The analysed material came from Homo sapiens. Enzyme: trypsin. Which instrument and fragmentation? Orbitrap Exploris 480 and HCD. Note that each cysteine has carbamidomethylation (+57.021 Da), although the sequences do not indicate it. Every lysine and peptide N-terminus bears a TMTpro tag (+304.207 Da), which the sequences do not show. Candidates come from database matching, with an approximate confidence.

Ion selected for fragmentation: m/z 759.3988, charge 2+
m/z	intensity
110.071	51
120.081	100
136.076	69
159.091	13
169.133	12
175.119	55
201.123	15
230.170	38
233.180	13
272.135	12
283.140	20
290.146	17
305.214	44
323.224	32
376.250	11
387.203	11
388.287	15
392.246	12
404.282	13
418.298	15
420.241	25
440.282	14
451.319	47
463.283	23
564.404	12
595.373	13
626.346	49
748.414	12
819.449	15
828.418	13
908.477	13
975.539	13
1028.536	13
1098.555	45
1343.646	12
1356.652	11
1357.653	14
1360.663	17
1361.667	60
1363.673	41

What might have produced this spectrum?
DGFFGLSISDR
Est. probability: 99%
Other possibilities: none

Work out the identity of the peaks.
immonium F 120.081, y1 175.119, y10 1098.555, whole tag 305.214, b1 420.241, y2 290.146, b5 828.418, b7 1028.536, a1 392.246, y2-18 272.135

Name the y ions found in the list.
y1, y2 and y10.

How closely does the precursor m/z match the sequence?
We calculate m/z 759.3996, so the error is -1.1 ppm.

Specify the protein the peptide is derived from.
Laminin subunit beta-2 (LAMB2, P55268), residues 454 to 464.

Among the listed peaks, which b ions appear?
b1, b5 and b7.